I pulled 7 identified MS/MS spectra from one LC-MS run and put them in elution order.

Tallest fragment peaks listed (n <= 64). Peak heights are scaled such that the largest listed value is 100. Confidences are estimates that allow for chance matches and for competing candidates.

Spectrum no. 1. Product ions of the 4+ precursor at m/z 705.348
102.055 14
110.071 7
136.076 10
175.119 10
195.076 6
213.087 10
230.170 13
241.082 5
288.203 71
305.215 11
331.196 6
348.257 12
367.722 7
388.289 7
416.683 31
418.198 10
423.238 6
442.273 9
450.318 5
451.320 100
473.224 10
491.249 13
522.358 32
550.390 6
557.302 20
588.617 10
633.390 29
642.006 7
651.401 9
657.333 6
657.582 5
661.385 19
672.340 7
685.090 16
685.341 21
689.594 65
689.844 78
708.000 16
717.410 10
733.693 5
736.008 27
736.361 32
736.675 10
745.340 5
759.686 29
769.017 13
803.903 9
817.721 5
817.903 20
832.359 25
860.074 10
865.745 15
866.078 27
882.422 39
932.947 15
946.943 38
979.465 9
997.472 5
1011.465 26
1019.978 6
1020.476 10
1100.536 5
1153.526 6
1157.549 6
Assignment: (+304.21)-HDC(+57.02)DLLREQYEEEQESK(+304.21) isolated at M+2 (prob. 0.98)
Annotated peaks: 102.06 = Imm-E, 110.07 = Imm-H, 136.08 = Imm-Y, 305.22 = tag ion, 416.68 = b4++, 442.27 = b1, 451.32 = y1, 473.22 = b5++, 491.25 = b9+++, 557.30 = b2, 588.62 = b11+++, 672.34 = b8++, 817.90 = b10++, 832.36 = b4, 882.42 = b11++, 946.94 = b12++, 1011.47 = b13++

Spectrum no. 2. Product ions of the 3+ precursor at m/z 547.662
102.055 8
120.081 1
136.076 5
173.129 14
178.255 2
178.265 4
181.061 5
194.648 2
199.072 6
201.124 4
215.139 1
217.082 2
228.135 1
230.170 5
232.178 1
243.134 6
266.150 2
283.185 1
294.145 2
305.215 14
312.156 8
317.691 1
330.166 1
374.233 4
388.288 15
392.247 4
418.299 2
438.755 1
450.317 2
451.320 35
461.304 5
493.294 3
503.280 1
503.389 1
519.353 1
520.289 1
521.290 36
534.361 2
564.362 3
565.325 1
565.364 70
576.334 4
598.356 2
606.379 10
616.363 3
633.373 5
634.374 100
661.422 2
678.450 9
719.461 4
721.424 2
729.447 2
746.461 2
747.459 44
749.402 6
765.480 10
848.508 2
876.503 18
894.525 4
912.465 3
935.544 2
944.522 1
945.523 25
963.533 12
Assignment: (+304.21)-SELLESLNK(+304.21) (prob. 0.99)
Annotated peaks: 102.06 = Imm-E, 173.13 = internal SL-CO, 199.07 = internal ES-H2O, 201.12 = internal SL, 215.14 = internal EL-CO, 217.08 = internal ES, 228.14 = internal LN, 243.13 = internal EL, 283.19 = y2++, 305.22 = tag ion, 312.16 = internal LES-H2O, 330.17 = internal LES, 374.23 = y7+++, 392.25 = b1, 438.76 = y5-H2O++, 451.32 = y1, 493.29 = a2, 503.28 = b2-H2O, 521.29 = b2, 565.36 = y2, 606.38 = a3, 616.36 = b3-H2O, 634.37 = b3, 661.42 = y3-NH3, 678.45 = y3, 719.46 = a4, 729.45 = b4-H2O, 747.46 = b4, 765.48 = y4, 848.51 = a5, 876.50 = b5, 894.53 = y5, 935.54 = a6, 945.52 = b6-H2O, 963.53 = b6

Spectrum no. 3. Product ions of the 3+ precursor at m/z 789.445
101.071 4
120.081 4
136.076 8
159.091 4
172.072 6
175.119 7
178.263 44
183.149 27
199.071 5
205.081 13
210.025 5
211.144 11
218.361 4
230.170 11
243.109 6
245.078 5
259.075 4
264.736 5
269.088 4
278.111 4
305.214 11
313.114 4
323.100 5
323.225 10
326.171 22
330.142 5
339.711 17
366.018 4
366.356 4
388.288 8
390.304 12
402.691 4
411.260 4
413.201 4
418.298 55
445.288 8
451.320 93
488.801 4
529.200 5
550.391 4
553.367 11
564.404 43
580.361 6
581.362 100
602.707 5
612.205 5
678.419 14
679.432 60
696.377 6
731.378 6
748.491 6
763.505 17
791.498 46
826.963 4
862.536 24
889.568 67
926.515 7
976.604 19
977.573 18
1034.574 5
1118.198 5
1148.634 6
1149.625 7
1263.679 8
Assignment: (+304.21)-LYPIAN(+0.98)GNNQSPIDIK(+304.21) (prob. 0.99)
Annotated peaks: 101.07 = Imm-Q, 136.08 = Imm-Y, 172.07 = internal GN, 183.15 = internal PI-CO, 211.14 = internal PI, 243.11 = internal NQ, 305.21 = tag ion, 326.17 = internal PID, 330.14 = internal NQS, 390.30 = a1, 413.20 = internal SPID, 418.30 = b1, 445.29 = y5++, 451.32 = y1, 488.80 = y6++, 553.37 = a2, 564.40 = y2, 581.36 = b2, 678.42 = b3, 679.43 = y3, 763.51 = a4, 791.50 = b4, 862.54 = b5, 889.57 = y5, 976.60 = y6, 1148.63 = b8

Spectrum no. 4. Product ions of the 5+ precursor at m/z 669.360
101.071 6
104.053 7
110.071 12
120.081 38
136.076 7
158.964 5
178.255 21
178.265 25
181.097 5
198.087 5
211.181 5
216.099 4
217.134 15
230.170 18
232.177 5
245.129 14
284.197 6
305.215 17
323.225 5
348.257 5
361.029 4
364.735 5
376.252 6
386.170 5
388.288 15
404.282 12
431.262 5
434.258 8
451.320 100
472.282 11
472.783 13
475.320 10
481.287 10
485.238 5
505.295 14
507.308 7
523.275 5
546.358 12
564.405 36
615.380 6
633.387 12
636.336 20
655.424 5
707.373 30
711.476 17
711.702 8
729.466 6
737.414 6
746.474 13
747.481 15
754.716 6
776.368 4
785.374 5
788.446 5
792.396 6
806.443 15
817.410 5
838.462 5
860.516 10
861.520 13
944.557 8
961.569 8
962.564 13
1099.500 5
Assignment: (+304.21)-EAMAVFMEHSFK(+304.21)DENQQFLK(+304.21) isolated at M+1 (prob. 0.85); alternatively anything else (prob. 0.15)
Annotated peaks: 101.07 = Imm-Q, 104.05 = Imm-M, 110.07 = Imm-H, 120.08 = Imm-F, 305.22 = tag ion, 434.26 = b1, 451.32 = y1, 505.30 = b2, 564.41 = y2, 636.34 = b3, 707.37 = b4, 711.48 = y3, 792.40 = b15+++, 806.44 = b5

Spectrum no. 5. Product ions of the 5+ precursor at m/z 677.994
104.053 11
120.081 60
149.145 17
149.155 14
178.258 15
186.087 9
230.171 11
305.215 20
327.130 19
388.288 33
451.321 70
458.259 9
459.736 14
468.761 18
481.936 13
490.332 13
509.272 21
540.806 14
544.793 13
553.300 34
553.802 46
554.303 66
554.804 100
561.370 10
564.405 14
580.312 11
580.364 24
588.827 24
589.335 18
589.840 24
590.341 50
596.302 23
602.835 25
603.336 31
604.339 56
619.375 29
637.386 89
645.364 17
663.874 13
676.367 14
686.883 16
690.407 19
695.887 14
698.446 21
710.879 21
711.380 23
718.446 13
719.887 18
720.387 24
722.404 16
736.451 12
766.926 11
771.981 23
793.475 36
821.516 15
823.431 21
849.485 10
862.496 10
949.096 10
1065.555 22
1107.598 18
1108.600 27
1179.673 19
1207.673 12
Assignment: QMK(+304.21)NEVAALTAAGK(+304.21)EVMIVGVGEK(+304.21) (prob. 0.90)
Annotated peaks: 104.05 = Imm-M, 305.22 = tag ion, 451.32 = y1, 459.74 = b5-NH3++, 509.27 = b6-NH3++, 544.79 = b7-NH3++, 553.30 = b7++, 553.80 = b7++ isotope, 561.37 = internal AGK(+304.21), 580.31 = b8-NH3++, 580.36 = y2, 588.83 = b8++, 619.38 = y3-H2O, 637.39 = y3, 645.36 = b9++, 686.88 = b10-H2O++, 690.41 = internal AGK(+304.21)E, 695.89 = b10++, 718.45 = y4-H2O, 722.40 = b11-H2O++, 736.45 = y4, 766.93 = b12++, 793.48 = y5

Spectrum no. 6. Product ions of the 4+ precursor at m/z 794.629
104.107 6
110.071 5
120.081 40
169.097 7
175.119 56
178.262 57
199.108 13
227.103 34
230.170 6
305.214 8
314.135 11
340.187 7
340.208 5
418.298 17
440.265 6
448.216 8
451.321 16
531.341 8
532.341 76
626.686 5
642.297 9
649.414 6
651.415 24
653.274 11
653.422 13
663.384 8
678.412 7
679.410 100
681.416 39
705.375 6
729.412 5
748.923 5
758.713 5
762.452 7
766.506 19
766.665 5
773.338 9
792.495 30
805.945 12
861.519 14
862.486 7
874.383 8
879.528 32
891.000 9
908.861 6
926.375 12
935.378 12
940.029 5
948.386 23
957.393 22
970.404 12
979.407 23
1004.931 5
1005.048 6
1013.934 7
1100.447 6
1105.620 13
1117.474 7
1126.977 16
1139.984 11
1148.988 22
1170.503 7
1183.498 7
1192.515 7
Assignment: (+304.21)-LNFLSPELPAVAEFSTNETMGHSADR with a calcium ion in place of two protons (+37.947 Da); the site is not settled (prob. 0.90)
Annotated peaks: 110.07 = Imm-H, 120.08 = Imm-F, 169.10 = internal PA, 175.12 = y1, 199.11 = internal PE-CO, 227.10 = internal PE, 305.21 = tag ion, 314.14 = internal SPE, 340.19 = internal PEL, 418.30 = b1, 448.22 = y4, 532.34 = b2, 642.30 = y6, 651.42 = a3, 653.27 = y12++, 679.41 = b3, 773.34 = y7, 792.50 = b4, 861.52 = b5-H2O, 874.38 = y8, 879.53 = b5, 970.40 = y18-H2O++, 979.41 = y18++, 1105.62 = b7, 1117.47 = y10, 1139.98 = y21-H2O++, 1148.99 = y21++, 1183.50 = y22-H2O++, 1192.52 = y22++

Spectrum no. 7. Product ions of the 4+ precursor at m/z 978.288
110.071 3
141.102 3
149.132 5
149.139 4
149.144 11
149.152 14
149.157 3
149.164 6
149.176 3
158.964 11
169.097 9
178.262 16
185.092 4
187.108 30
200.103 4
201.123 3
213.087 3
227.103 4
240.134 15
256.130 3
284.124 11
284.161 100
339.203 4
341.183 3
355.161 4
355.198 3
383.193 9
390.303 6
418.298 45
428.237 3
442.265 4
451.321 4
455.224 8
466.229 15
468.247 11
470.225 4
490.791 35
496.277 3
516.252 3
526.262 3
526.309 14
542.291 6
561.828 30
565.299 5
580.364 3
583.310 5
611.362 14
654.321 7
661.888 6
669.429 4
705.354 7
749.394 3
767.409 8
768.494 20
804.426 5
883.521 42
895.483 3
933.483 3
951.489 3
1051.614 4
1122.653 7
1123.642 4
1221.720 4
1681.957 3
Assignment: (+304.21)-LPPGVDPAAVTSALSPEGVLSIQATPASAQAQLPSPPA (prob. 0.90)
Annotated peaks: 169.10 = y2-H2O, 185.09 = internal SP, 187.11 = y2, 200.10 = internal QA, 201.12 = internal VT, 213.09 = internal DP, 227.10 = internal PE, 240.13 = internal PAA, 256.13 = internal PAS, 284.12 = internal DPA, 284.16 = y3, 339.20 = internal QLP, 341.18 = internal ATPA, 355.16 = internal DPAA, 383.19 = internal VDPA, 390.30 = a1, 418.30 = b1, 442.27 = internal LSIQ, 455.22 = internal PASAQ, 466.23 = internal PPGVD, 468.25 = y5, 496.28 = internal PEGVL, 526.26 = internal PASAQA, 583.31 = internal PEGVLS, 669.43 = b4, 768.49 = b5, 883.52 = b6, 1051.61 = b8, 1122.65 = b9, 1221.72 = b10

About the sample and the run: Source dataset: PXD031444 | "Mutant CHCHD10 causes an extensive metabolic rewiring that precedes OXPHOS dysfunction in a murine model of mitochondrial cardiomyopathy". Species sampled: Mus musculus. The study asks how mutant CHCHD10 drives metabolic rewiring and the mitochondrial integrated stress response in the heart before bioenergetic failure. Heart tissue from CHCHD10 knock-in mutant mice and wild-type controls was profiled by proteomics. The sample: material: heart. Digestion was done with trypsin. Fragmentation by HCD; spectra measured on Orbitrap Fusion Lumos.